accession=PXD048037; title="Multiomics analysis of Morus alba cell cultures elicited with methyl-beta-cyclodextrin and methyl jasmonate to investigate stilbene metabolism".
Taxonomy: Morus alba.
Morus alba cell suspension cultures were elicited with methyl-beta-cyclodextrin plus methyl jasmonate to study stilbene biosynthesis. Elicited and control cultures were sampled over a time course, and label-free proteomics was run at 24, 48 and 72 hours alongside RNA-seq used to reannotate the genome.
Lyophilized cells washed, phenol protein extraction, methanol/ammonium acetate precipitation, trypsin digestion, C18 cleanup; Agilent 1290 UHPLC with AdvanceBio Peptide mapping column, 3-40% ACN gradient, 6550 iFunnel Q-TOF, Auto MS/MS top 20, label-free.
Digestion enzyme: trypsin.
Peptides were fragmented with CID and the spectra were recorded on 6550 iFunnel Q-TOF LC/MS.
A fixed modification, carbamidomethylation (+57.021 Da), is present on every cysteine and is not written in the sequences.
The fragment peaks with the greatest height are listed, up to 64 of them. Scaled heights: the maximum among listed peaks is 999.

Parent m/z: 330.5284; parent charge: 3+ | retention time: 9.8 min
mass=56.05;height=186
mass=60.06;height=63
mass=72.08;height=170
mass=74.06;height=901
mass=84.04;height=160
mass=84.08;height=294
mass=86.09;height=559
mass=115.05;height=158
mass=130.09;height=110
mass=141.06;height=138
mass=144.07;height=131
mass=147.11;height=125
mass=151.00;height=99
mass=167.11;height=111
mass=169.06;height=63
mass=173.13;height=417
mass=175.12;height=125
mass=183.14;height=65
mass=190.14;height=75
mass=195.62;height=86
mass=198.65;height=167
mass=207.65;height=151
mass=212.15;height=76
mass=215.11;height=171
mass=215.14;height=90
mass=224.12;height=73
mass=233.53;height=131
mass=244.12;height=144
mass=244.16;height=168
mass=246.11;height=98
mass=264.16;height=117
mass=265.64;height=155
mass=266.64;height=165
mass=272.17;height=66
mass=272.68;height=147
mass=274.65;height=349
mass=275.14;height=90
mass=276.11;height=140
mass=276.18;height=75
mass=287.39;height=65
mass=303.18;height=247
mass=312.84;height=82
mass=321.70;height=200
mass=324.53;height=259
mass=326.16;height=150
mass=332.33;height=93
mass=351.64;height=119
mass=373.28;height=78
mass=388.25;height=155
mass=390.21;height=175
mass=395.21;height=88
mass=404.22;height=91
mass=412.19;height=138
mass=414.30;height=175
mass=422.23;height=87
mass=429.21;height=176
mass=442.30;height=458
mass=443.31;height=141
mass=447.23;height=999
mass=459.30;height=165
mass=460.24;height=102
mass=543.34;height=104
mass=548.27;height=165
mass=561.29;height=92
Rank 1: KVTITGSQR 85%
Elemental formula: C41H76N14O14 | Mass error: -3.2 ppm | Bonds covered: 5 of 8 | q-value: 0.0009 | Neutral mass: 988.563 Da
Explained peaks:
imm V	72.08
imm T	74.06
imm Q-NH3	84.04
imm K-NH3	84.08
imm L/I	86.09
y1+	175.12
y4-H2O++	215.11
y4++	224.12
int TGS	246.11
y5-H2O++	265.64
b5++	272.17
y5++	274.65
y2+	303.18
prec-H2O+++	324.53
y3+	390.21
a4+	414.30
y8-H2O++	422.23
y4-H2O+	429.21
b4+	442.30
y4+	447.23
b5+	543.34
y5+	548.27